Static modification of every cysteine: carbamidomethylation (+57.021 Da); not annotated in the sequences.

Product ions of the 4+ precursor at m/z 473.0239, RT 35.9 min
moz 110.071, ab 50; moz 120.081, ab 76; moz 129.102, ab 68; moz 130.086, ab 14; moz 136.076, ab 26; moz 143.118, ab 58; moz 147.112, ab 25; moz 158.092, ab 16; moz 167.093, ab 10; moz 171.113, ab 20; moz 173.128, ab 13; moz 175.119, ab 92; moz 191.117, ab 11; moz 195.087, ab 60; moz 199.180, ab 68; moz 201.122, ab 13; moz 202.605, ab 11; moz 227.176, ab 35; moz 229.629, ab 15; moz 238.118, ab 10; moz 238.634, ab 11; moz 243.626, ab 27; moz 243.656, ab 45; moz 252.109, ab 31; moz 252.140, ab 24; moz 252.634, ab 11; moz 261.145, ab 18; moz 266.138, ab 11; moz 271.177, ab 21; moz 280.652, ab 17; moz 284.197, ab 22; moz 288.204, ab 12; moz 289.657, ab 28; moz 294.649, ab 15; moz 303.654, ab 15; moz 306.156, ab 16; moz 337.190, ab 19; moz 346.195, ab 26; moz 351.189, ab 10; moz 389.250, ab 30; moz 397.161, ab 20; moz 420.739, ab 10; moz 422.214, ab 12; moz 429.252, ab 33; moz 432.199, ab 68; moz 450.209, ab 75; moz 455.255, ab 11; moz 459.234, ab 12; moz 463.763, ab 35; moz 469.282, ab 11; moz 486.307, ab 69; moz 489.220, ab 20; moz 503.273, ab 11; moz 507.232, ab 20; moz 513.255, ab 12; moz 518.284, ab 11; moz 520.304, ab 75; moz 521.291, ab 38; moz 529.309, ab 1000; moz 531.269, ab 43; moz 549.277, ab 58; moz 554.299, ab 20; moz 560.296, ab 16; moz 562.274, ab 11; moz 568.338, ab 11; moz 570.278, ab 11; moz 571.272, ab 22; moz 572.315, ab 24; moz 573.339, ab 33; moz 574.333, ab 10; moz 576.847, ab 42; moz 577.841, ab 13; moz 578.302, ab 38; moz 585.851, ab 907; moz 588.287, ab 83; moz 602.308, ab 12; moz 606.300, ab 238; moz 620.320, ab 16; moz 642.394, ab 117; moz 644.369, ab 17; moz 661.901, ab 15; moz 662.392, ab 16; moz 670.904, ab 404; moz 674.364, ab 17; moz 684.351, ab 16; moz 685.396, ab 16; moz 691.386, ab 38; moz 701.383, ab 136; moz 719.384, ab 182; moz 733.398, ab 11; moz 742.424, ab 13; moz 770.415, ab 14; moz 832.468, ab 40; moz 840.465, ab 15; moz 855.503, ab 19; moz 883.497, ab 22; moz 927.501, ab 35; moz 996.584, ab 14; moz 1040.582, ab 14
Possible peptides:
1) GHGPTVGLLLSRGASPTLR (99%)
Chemical formula: C82H141N27O24
Error: +1.2 ppm
Explained intensity: 81%
Residues whose order the peaks leave open: G1-H2, P4-T5, L10-S11, R12-G13
Ion assignments:
175.119  y_1 +R
288.204  y_2 +L
389.250  y_3 +T
486.307  y_4 +P
243.656  y_4^2
573.339  y_5 +S
644.369  y_6 +A
429.252  y_8^2 +RG
529.309  y_10^2 +LS
585.851  y_11^2 +L
642.394  y_12^2 +L
670.904  y_13^2 +G
195.087  b_2 +GH
252.109  b_3 +G
450.209  b_5 +PT
549.277  b_6 +V
606.300  b_7 +G
303.654  b_7^2
719.384  b_8 +L
832.468  b_9 +L
158.092  y_1-NH3
271.177  y_2-NH3
469.282  y_4-NH3
840.465  y_8-NH3
420.739  y_8-NH3^2
927.501  y_9-NH3
463.763  y_9-H2O^2
1040.582  y_10-NH3
520.304  y_10-H2O^2
576.847  y_11-H2O^2
661.901  y_13-H2O^2
662.392  y_13-NH3^2
432.199  b_5-H2O
531.269  b_6-H2O
266.138  b_6-H2O^2
588.287  b_7-H2O
294.649  b_7-H2O^2
351.189  b_8-H2O^2
167.093  a_2
422.214  a_5
578.302  a_7
691.386  a_8
143.118  GL-CO internal
171.113  GL internal
173.128  TV-CO internal
199.180  LL-CO internal
201.122  TV internal
227.176  LL internal
284.197  GLL internal
110.071  immonium H

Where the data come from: Experimental condition: run type: standard. Peptide fragmentation: HCD. Origin: chemical peptide synthesis.